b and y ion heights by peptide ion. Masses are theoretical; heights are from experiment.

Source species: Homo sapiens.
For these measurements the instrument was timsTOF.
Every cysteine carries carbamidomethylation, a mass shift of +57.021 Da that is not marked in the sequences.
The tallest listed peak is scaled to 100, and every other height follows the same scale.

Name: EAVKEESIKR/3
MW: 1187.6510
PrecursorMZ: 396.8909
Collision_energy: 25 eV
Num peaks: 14
303.214 100 y2
316.690 57 y5^2
381.211 57 y6^2
387.187 18 b7^2
416.298 68 y3
428.250 20 b4
445.259 55 y7^2
494.793 28 y8^2
503.330 31 y4
530.311 37 y9^2
557.293 11 b5
632.373 68 y5
761.415 44 y6
889.510 21 y7

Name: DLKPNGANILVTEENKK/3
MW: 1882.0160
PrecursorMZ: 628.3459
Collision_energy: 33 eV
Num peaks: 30
348.687 31 b7^2
357.213 37 b3
374.695 34 y6^2
389.251 18 y3
405.709 85 b8^2
424.230 41 y7^2
454.266 21 b4
462.251 32 b9^2
480.772 38 y8^2
518.293 29 y4
568.327 34 b11^2
618.851 37 b12^2
625.330 20 b6
629.854 40 y11^2
647.336 45 y5
658.364 26 y12^2
696.367 27 b7
715.386 46 y13^2
748.384 82 y6
763.912 64 y14^2
810.410 100 b8
847.452 84 y7
923.495 22 b9
960.536 25 y8
1036.579 26 b10
1073.620 12 y9
1135.647 10 b11
1187.663 15 y10
1258.700 19 y11
1315.722 10 y12

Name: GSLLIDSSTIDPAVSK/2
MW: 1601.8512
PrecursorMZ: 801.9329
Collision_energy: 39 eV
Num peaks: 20
234.145 23 y2
258.145 100 b3
333.213 23 y3
371.229 64 b4
404.250 14 y4
484.313 57 b5
501.303 57 y5
599.340 18 b6
616.330 45 y6
686.372 21 b7
729.414 40 y7
773.404 47 b8
830.462 17 y8
917.494 44 y9
987.536 19 b10
1004.526 39 y10
1102.563 25 b11
1119.553 37 y11
1232.637 20 y12
1345.721 24 y13

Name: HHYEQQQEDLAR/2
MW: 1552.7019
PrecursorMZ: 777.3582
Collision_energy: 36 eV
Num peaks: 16
275.125 100 b2
359.240 32 y3
438.188 62 b3
474.267 30 y4
567.231 40 b4
695.290 12 b5
731.368 30 y6
823.348 19 b6
859.427 23 y7
951.407 21 b7
987.485 18 y8
1080.449 34 b8
1116.528 36 y9
1195.476 19 b9
1279.591 39 y10
1379.597 15 b11

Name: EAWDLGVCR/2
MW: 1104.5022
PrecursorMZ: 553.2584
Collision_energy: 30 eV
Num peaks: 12
335.150 29 y2
387.166 32 b3
434.218 16 y3
491.239 64 y4
502.193 30 b4
604.324 49 y5
615.277 18 b5
672.299 43 b6
719.350 100 y6
771.367 16 b7
905.430 28 y7
976.467 16 y8

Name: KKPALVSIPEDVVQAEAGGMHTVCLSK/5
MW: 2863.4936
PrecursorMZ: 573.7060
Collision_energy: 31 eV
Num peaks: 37
234.145 45 y2
347.229 38 y3
422.721 68 y7^2
425.287 38 b4
488.241 39 y8^2
507.260 42 y4
516.752 60 y9^2
532.329 28 b10^2
538.371 38 b5
545.263 92 y10^2
580.781 32 y11^2
589.843 43 b11^2
606.328 14 y5
637.440 43 b6
639.377 71 b12^2
645.302 100 y12^2
680.821 70 y13^2
707.376 14 y6
724.472 39 b7
744.850 96 y14^2
794.385 26 y15^2
837.556 56 b8
843.919 33 y16^2
844.435 24 y7
901.432 38 y17^2
945.520 36 b19^2
965.953 35 y18^2
975.475 32 y8
1032.496 22 y9
1063.651 14 b10
1079.570 36 b21^2
1089.518 27 y10
1160.555 32 y11
1178.678 38 b11
1179.628 24 b23^2
1277.746 17 b12
1289.598 39 y12

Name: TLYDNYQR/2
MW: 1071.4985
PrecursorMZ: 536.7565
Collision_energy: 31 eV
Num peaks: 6
466.241 13 y3
493.229 20 b4
580.284 34 y4
695.311 100 y5
858.374 97 y6
971.458 18 y7

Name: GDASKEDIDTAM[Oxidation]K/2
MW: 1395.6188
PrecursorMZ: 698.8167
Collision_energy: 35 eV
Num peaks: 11
331.125 50 b4
459.220 75 b5
466.233 87 y4
694.344 96 y6
703.289 100 b7
809.371 68 y7
816.373 46 b8
931.400 50 b9
938.414 69 y8
1032.448 62 b10
1066.509 36 y9